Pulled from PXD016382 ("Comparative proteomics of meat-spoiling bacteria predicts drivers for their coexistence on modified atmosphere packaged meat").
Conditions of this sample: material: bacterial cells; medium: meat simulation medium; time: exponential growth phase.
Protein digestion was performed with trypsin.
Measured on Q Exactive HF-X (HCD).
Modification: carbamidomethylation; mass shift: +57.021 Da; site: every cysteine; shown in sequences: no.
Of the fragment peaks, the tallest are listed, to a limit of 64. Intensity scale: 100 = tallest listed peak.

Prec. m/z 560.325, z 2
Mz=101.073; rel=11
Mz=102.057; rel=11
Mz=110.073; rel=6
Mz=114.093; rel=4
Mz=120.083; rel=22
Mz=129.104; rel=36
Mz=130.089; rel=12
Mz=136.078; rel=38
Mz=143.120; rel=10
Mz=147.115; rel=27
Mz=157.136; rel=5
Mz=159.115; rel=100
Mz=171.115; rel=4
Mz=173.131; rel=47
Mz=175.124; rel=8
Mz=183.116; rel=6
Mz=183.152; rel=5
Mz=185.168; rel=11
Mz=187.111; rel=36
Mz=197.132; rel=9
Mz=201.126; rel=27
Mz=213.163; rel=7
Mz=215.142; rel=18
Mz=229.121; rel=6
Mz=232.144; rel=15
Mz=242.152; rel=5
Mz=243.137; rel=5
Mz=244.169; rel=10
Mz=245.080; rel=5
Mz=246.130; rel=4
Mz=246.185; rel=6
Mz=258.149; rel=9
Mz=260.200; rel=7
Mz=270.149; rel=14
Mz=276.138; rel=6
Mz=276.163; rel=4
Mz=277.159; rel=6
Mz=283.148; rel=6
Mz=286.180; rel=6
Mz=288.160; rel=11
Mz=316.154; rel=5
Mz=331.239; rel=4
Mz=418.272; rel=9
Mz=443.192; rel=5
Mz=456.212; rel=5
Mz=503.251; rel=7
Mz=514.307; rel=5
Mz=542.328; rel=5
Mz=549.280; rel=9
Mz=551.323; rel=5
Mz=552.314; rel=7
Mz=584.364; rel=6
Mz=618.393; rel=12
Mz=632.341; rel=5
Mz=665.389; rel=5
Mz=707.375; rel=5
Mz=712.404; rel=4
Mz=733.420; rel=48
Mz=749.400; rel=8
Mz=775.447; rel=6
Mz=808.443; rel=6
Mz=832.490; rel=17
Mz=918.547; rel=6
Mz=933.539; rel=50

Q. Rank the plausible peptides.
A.
#1 SVTVDSLSAIK [99%]

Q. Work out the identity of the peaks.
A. {"129.104": "y1-H2O", "130.089": "y1-NH3", "147.115": "y1", "159.115": "a2", "173.131": "internal VT-CO", "183.116": "internal VT-H2O", "187.111": "b2", "201.126": "internal VT", "260.200": "y2", "270.149": "b3-H2O", "288.160": "b3", "316.154": "internal TVD", "331.239": "y3", "418.272": "y4", "551.323": "parent-H2O++", "618.393": "y6", "733.420": "y7", "832.490": "y8", "933.539": "y9"}

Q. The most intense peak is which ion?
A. m/z 159.115, ion a2, the first 2 residues (SV), charge 1+, minus CO.

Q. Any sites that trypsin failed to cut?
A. No missed sites.